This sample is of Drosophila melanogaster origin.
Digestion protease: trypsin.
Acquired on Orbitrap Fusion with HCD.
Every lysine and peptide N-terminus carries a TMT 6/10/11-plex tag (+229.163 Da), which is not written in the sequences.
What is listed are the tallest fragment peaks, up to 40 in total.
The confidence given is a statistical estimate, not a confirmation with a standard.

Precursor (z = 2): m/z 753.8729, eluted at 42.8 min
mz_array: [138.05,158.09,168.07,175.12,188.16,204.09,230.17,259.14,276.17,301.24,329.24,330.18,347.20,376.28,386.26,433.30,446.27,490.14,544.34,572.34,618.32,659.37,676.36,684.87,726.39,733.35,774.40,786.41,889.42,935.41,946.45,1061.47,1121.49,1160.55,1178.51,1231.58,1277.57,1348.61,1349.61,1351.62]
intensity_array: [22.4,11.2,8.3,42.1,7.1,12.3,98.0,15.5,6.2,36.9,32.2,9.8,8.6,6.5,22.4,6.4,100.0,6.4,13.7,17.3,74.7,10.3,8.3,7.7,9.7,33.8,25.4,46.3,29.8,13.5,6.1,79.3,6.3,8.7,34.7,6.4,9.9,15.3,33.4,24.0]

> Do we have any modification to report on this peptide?
The answer is no.

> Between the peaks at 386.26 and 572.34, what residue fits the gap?
The difference is 186.08, which corresponds to tryptophan (W), residue mass 186.08.

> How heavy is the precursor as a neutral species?
Multiplying (m/z − 1.00728) by 2 gives a neutral mass of 1505.731 Da.

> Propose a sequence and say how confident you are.
VGWSDDGDVATR (0.99)

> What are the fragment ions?
175.12 y1; 276.17 y2; 347.20 y3; 446.27 y4; 618.32 y6; 733.35 y7; 935.41 y9; 1121.49 y10; 1178.51 y11; 329.24 b1; 386.26 b2; 572.34 b3; 659.37 b4; 774.40 b5; 889.42 b6; 946.45 b7; 1061.47 b8; 1160.55 b9; 1231.58 b10; 158.09 y1-NH3; 259.14 y2-NH3; 330.18 y3-NH3; 301.24 a1; 544.34 a3; 230.17 tag ion